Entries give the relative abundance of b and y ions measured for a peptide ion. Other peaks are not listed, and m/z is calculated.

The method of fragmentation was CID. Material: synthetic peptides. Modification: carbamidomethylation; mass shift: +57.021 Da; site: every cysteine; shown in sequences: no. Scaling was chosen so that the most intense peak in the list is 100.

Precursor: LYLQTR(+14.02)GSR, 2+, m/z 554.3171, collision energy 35
- 175.119 ... 24 = y1+
- 245.148 ... 3 = y4++
- 262.151 ... 7 = y2+
- 277.155 ... 100 = b2+
- 295.672 ... 4 = y5++
- 319.172 ... 61 = y3+
- 359.701 ... 11 = y6++
- 390.239 ... 24 = b3+
- 395.235 ... 3 = b6++
- 416.243 ... 47 = y7++
- 423.745 ... 5 = b7++
- 467.261 ... 5 = b8++
- 489.289 ... 24 = y4+
- 497.775 ... 41 = y8++
- 518.297 ... 41 = b4+
- 590.337 ... 13 = y5+
- 619.345 ... 8 = b5+
- 718.395 ... 11 = y6+
- 789.462 ... 28 = b6+
- 831.480 ... 12 = y7+
- 846.483 ... 5 = b7+
- 933.515 ... 74 = b8+
- 994.543 ... 1 = y8+

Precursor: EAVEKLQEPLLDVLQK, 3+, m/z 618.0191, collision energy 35
- 201.087 ... 2 = b2+
- 244.166 ... 1 = y4++
- 275.171 ... 4 = y2+
- 300.155 ... 2 = b3+
- 335.692 ... 1 = b6++
- 358.221 ... 8 = y6++
- 388.255 ... 7 = y3+
- 399.721 ... 1 = b7++
- 414.763 ... 2 = y7++
- 463.289 ... 100 = y8++
- 464.243 ... 70 = b8++
- 487.324 ... 13 = y4+
- 512.769 ... 4 = b9++
- 527.811 ... 16 = y9++
- 557.293 ... 3 = b5+
- 569.311 ... 10 = b10++
- 591.840 ... 13 = y10++
- 602.351 ... 49 = y5+
- 648.382 ... 6 = y11++
- 670.377 ... 4 = b6+
- 683.367 ... 4 = b12++
- 712.430 ... 25 = y12++
- 715.435 ... 50 = y6+
- 732.901 ... 4 = b13++
- 776.951 ... 35 = y13++
- 789.443 ... 7 = b14++
- 798.436 ... 5 = b7+
- 826.485 ... 25 = y14++
- 828.519 ... 13 = y7+
- 853.472 ... 6 = b15++
- 862.004 ... 4 = y15++
- 925.572 ... 43 = y8+
- 927.478 ... 13 = b8+
- 1054.614 ... 6 = y9+

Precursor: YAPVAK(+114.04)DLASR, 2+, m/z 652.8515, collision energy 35
- 262.151 ... 2 = y2+
- 333.188 ... 2 = y3+
- 437.741 ... 1 = y7++
- 446.272 ... 3 = y4+
- 502.266 ... 1 = b5+
- 535.801 ... 100 = y9++
- 561.299 ... 4 = y5+
- 571.320 ... 3 = y10++
- 744.404 ... 2 = b6+
- 803.437 ... 5 = y6+
- 859.431 ... 1 = b7+
- 874.474 ... 8 = y7+
- 972.515 ... 1 = b8+
- 973.543 ... 2 = y8+
- 1043.552 ... 2 = b9+
- 1070.595 ... 4 = y9+

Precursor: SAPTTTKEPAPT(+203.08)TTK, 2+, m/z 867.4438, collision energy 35
- 541.280 ... 4 = b11++
- 559.272 ... 4 = b6+
- 588.311 ... 2 = y9++
- 687.367 ... 100 = b7+
- 689.359 ... 1 = y11++
- 693.343 ... 1 = b12++
- 743.867 ... 5 = b13++
- 750.388 ... 7 = y5+
- 788.409 ... 27 = y13++
- 816.410 ... 22 = b8+
- 918.478 ... 18 = y7+
- 984.500 ... 13 = b10+
- 1047.521 ... 11 = y8+
- 1175.615 ... 5 = y9+
- 1276.663 ... 5 = y10+
- 1377.711 ... 1 = y11+
- 1385.679 ... 1 = b12+

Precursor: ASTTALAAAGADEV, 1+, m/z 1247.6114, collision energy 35
- 545.293 ... 3 = b6+
- 561.251 ... 4 = y6+
- 616.330 ... 10 = b7+
- 632.289 ... 19 = y7+
- 687.367 ... 22 = b8+
- 703.326 ... 15 = y8+
- 758.404 ... 27 = b9+
- 815.426 ... 25 = b10+
- 816.410 ... 10 = y9+
- 886.463 ... 42 = b11+
- 887.447 ... 8 = y10+
- 988.495 ... 5 = y11+
- 1001.490 ... 35 = b12+
- 1089.542 ... 3 = y12+
- 1130.532 ... 100 = b13+

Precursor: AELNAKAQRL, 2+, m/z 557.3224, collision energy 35
- 201.087 ... 15 = b2+
- 288.203 ... 5 = y2+
- 308.200 ... 3 = y5++
- 314.171 ... 6 = b3+
- 343.719 ... 4 = y6++
- 400.741 ... 26 = y7++
- 416.262 ... 13 = y3+
- 428.214 ... 5 = b4+
- 457.283 ... 100 = y8++
- 487.299 ... 57 = y4+
- 491.775 ... 32 = b9++
- 499.251 ... 14 = b5+
- 521.804 ... 10 = y9++
- 615.394 ... 38 = y5+
- 627.346 ... 3 = b6+
- 686.431 ... 26 = y6+
- 698.383 ... 5 = b7+
- 800.474 ... 21 = y7+
- 826.442 ... 3 = b8+
- 913.558 ... 12 = y8+

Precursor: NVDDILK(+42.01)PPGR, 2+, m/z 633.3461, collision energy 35
- 214.119 ... 1 = b2+
- 426.246 ... 100 = y4+
- 444.173 ... 2 = b4+
- 557.257 ... 9 = b5+
- 596.352 ... 17 = y5+
- 670.341 ... 10 = b6+
- 709.436 ... 16 = y6+
- 822.520 ... 9 = y7+
- 840.446 ... 76 = b7+
- 937.547 ... 2 = y8+
- 1052.573 ... 6 = y9+

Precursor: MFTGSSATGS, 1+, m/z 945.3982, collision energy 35
- 380.164 ... 2 = b3+
- 422.188 ... 4 = y5+
- 437.185 ... 2 = b4+
- 509.220 ... 9 = y6+
- 524.217 ... 17 = b5+
- 566.242 ... 22 = y7+
- 611.249 ... 13 = b6+
- 667.289 ... 91 = y8+
- 682.286 ... 61 = b7+
- 783.334 ... 100 = b8+
- 814.358 ... 7 = y9+
- 840.356 ... 63 = b9+

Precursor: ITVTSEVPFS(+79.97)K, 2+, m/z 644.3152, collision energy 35
- 215.139 ... 10 = b2+
- 314.207 ... 6 = b3+
- 329.154 ... 1 = y5++
- 393.675 ... 3 = y6++
- 415.255 ... 28 = b4+
- 437.191 ... 2 = y7++
- 461.180 ... 6 = y3+
- 502.287 ... 6 = b5+
- 537.249 ... 20 = y9++
- 558.232 ... 100 = y4+
- 587.773 ... 16 = y10++
- 631.330 ... 17 = b6+
- 657.301 ... 32 = y5+
- 730.398 ... 28 = b7+
- 786.343 ... 7 = y6+
- 873.375 ... 23 = y7+
- 974.519 ... 35 = b9+
- 1073.491 ... 25 = y9+
- 1141.518 ... 4 = b10+
- 1174.539 ... 4 = y10+

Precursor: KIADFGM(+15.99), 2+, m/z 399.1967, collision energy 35
- 166.053 ... 53 = y1+
- 214.629 ... 2 = b4++
- 223.075 ... 78 = y2+
- 242.186 ... 35 = b2+
- 288.163 ... 7 = b5++
- 313.223 ... 90 = b3+
- 316.674 ... 4 = b6++
- 370.143 ... 97 = y3+
- 428.250 ... 88 = b4+
- 485.170 ... 100 = y4+
- 556.207 ... 74 = y5+
- 575.319 ... 87 = b5+
- 632.340 ... 86 = b6+
- 669.291 ... 6 = y6+

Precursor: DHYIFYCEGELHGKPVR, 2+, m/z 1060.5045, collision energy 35
- 371.240 ... 12 = y3+
- 416.156 ... 21 = b3+
- 499.335 ... 3 = y4+
- 529.241 ... 10 = b4+
- 556.357 ... 17 = y5+
- 561.307 ... 1 = y10++
- 676.309 ... 10 = b5+
- 693.415 ... 18 = y6+
- 722.854 ... 1 = y12++
- 796.388 ... 4 = y13++
- 806.500 ... 16 = y7+
- 811.341 ... 2 = b13++
- 839.372 ... 11 = b6+
- 852.930 ... 10 = y14++
- 934.462 ... 36 = y15++
- 935.542 ... 6 = y8+
- 992.564 ... 25 = y9+
- 999.403 ... 5 = b7+
- 1002.991 ... 100 = y16++
- 1121.606 ... 10 = y10+
- 1128.446 ... 9 = b8+
- 1185.467 ... 2 = b9+
- 1281.637 ... 28 = y11+
- 1314.510 ... 11 = b10+
- 1427.594 ... 12 = b11+
- 1444.700 ... 32 = y12+
- 1564.653 ... 13 = b12+
- 1591.769 ... 41 = y13+
- 1621.674 ... 4 = b13+
- 1704.853 ... 14 = y14+
- 1749.769 ... 18 = b14+
- 1867.916 ... 3 = y15+
- 1945.890 ... 3 = b16+